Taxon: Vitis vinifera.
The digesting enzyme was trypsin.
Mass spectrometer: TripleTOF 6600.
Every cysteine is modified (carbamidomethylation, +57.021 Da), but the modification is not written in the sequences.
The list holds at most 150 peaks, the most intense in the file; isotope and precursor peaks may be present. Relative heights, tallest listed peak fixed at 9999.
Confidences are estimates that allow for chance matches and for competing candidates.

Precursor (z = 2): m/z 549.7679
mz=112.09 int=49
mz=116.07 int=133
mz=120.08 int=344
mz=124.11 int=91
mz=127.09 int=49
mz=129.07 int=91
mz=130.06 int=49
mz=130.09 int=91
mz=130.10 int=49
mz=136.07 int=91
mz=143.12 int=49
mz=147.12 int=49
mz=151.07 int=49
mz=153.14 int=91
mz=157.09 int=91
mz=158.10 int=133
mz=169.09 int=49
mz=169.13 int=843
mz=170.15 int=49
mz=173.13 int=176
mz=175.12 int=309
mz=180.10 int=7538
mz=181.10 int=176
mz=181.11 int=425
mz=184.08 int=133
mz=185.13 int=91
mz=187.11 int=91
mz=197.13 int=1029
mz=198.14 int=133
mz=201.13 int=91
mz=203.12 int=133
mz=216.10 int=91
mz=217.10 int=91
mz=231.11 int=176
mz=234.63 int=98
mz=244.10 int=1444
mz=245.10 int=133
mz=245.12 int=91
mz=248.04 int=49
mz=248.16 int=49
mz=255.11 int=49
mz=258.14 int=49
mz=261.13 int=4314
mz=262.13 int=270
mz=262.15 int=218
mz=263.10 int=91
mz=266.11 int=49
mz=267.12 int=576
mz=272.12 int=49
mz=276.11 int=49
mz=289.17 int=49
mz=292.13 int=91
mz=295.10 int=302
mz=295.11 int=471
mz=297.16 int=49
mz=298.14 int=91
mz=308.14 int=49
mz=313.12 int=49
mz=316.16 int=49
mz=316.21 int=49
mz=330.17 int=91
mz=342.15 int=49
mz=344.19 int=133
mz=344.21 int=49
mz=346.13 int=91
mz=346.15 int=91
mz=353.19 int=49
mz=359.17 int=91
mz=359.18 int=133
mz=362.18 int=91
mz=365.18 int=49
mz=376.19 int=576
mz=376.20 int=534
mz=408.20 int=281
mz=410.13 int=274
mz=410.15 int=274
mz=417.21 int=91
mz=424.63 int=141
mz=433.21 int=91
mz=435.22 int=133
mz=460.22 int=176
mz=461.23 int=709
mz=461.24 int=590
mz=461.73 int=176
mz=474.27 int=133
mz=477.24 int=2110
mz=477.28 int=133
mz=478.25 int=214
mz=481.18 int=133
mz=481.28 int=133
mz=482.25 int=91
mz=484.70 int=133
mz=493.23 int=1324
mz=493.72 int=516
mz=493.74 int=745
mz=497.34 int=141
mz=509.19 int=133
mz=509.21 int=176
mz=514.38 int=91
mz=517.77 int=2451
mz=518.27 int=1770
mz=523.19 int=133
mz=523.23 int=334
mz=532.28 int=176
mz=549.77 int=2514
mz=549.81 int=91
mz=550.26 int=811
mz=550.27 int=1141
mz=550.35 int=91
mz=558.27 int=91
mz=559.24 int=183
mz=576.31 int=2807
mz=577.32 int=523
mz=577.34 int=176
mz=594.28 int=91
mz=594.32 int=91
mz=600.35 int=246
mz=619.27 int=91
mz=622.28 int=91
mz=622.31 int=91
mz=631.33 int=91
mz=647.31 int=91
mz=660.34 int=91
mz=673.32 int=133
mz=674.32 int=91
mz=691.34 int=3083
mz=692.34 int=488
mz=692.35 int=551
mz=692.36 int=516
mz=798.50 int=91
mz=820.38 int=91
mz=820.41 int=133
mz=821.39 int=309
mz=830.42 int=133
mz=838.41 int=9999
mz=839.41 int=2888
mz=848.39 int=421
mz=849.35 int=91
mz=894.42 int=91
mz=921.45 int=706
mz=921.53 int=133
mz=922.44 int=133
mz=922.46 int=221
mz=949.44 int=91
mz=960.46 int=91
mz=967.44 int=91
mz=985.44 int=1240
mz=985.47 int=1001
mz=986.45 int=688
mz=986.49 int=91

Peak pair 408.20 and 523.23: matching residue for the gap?
The spacing comes out at 115.03. That corresponds to aspartate (D), residue mass 115.03.

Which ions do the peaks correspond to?
175.12 is y1 +R | 262.15 is y2 +S | 376.19 is y3 +N | 477.24 is y4 +T | 576.31 is y5 +V | 691.34 is y6 +D | 838.41 is y7 +F | 985.44 is y8 +M[Oxidation] | 493.23 is y8^2 | 261.13 is b2 +IM[Oxidation] | 408.20 is b3 +F | 523.23 is b4 +D | 158.10 is y1-17 | 245.12 is y2-17 | 359.17 is y3-17 | 460.22 is y4-17 | 673.32 is y6-18 | 921.45 is y8-64 | 967.44 is y8-18 | 461.23 is y8-64^2 | 197.13 is b2-64 | 344.19 is b3-64 | 517.77 is precursor-64^2 | 549.77 is precursor^2 | 173.13 is internal VT-28 | 201.13 is internal VT | 216.10 is internal TN | 263.10 is internal FD | 267.12 is internal M[Oxidation]F-28 | 295.11 is internal M[Oxidation]F | 362.18 is internal FDV | 509.21 is internal M[Oxidation]FDV | 112.09 is immonium R-17 | 120.08 is immonium F | 262.13 is b2+i | 461.73 is y8-64^2+i | 478.25 is y4+i | 493.72 is y8^2+i | 493.74 is y8^2+i | 518.27 is precursor-64^2+i | 550.27 is precursor^2+i | 577.32 is y5+i | 674.32 is y6-18+i | 692.34 is y6+i | 692.35 is y6+i | 839.41 is y7+i | 922.46 is y8-64+i | 986.45 is y8+i

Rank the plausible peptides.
{"IM[Oxidation]FDVTNSR": "99%"}

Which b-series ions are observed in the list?
b2, b3 and b4.

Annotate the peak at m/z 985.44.
The signal at m/z 985.44 corresponds to y8, namely the last 8 residues (MFDVTNSR), charge 1+.

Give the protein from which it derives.
Aspartyl protease AED3 (AED3_3, A0A438F7U8), residues 450 to 458; the same sequence is also encoded elsewhere (other genes: 3).